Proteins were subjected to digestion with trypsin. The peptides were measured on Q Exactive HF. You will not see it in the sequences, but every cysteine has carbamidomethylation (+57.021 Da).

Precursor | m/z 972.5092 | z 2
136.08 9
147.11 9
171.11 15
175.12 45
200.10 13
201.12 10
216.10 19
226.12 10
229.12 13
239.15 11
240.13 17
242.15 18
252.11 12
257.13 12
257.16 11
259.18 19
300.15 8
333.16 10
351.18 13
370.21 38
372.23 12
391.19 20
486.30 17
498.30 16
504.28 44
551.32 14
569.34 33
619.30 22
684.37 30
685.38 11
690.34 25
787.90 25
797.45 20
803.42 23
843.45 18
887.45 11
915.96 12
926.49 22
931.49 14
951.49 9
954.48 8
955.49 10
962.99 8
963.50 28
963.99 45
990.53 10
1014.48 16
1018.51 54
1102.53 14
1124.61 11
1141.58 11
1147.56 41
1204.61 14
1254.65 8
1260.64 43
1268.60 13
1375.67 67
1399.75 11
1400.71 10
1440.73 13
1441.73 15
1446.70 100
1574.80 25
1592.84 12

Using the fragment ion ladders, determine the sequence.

The uncharged mass of the precursor at m/z 972.5092 (2+) is 1943.004 Da.

y ions, from the C-terminus, starting at water plus a proton (19.018):
y1 175.12: +156.10 = R
y3 391.19: +216.07 = maybe D + T, or E + S; order not shown
y4 504.28: +113.09 = L/I
y5 619.30: +115.02 = D
y6 690.34: +71.04 = A
y7 803.42: +113.08 = L/I
y8 931.49: +128.07 = Q
y9 1018.51: +87.02 = S
y10 1147.56: +129.05 = E
y11 1260.64: +113.08 = L/I
y12 1375.67: +115.03 = D
y13 1446.70: +71.03 = A
y14 1574.80: +128.10 = K
Remaining mass between the last y ion and MH+: 369.21 = a stretch of undetermined residues

The b series goes from the N-terminus, and its starting value is a proton (1.007):
b2 171.11: +170.10 = maybe A + V, or G + L/I; order not shown
b3 242.15: +71.04 = A
b4 370.21: +128.06 = Q
b5 498.30: +128.09 = K
b6 569.34: +71.04 = A
b7 684.37: +115.03 = D
b8 797.45: +113.08 = L/I
b9 926.49: +129.04 = E
b11 1141.58: +215.09 = maybe N + T, or Q + S; order not shown
b12 1254.65: +113.07 = L/I
b? 1440.73: +186.08 = maybe W, or A + D, or E + G; order not shown

From these steps alone: {170.10}AQKADLESQLADL{216.07}R. Leu and Ile weigh the same, so both are written L.

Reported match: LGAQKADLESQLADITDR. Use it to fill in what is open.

LG weighs 170.106, for the gap of 170.10.
TD weighs 216.075, for the gap of 216.07.
The whole peptide comes to 1942.996 Da, against 1943.004 measured.

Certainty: 99%
Fragment assignments: [(171.11, "b2"), (175.12, "y1"), (200.10, "int. AQ"), (201.12, "int. DL-28"), (216.10, "int. SQ"), (229.12, "int. DL"), (242.15, "b3"), (257.13, "int. GAQ"), (257.16, "int. QK"), (300.15, "int. ADL"), (370.21, "b4"), (391.19, "y3"), (498.30, "b5"), (504.28, "y4"), (551.32, "b6-18"), (569.34, "b6"), (619.30, "y5"), (684.37, "b7"), (690.34, "y6"), (787.90, "y14^2"), (797.45, "b8"), (803.42, "y7"), (887.45, "y16^2"), (915.96, "y17^2"), (926.49, "b9"), (931.49, "y8"), (963.50, "prec-18^2"), (963.99, "prec-17^2"), (1018.51, "y9"), (1141.58, "b11"), (1147.56, "y10"), (1254.65, "b12"), (1260.64, "y11"), (1375.67, "y12"), (1440.73, "b14"), (1441.73, "b14 iso1"), (1446.70, "y13"), (1574.80, "y14")]